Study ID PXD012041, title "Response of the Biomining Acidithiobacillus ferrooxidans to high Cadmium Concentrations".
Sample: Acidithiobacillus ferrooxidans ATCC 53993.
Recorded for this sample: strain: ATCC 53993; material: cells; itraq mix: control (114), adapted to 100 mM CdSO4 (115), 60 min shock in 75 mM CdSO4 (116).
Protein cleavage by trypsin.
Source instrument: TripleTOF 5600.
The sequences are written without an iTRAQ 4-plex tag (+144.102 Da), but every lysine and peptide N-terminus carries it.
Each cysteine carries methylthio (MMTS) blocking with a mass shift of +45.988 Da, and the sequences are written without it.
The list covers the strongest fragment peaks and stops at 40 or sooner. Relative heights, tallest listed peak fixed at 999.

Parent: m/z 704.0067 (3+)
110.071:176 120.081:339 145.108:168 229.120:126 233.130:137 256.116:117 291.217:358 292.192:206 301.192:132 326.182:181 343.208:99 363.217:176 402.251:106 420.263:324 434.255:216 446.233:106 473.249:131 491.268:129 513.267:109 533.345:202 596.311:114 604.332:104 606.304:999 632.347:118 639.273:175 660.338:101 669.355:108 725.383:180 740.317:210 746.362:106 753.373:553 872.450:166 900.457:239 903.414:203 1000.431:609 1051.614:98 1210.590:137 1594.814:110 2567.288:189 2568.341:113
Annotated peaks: 343.208 -> y3; 639.273 -> y5; 740.317 -> y6; 1000.431 -> y8; 1210.590 -> y10; 363.217 -> b2; 434.255 -> b3; 491.268 -> b4; 606.304 -> b5; 753.373 -> b6; 326.182 -> y3-NH3; 473.249 -> y4-NH3; 120.081 -> imm F; 145.108 -> intact tag
Peptide call: FAAGDFFPLPYTCFPAR
Confidence: very strong, 99%
Alternative assignments: none
PTMs: only the fixed ones
Backbone bonds with an ion: 10 of 16
From protein: Type I polyketide synthase (DN052_11300, A0A2W1KGV0)
Location: 2026-2042
Species: Acidithiobacillus ferrooxidans
Observed mass: 2108.998 Da
Order not fixed by the main ion series: F1-A2, P8-L9, P10-Y11, C13-F14, P15-R17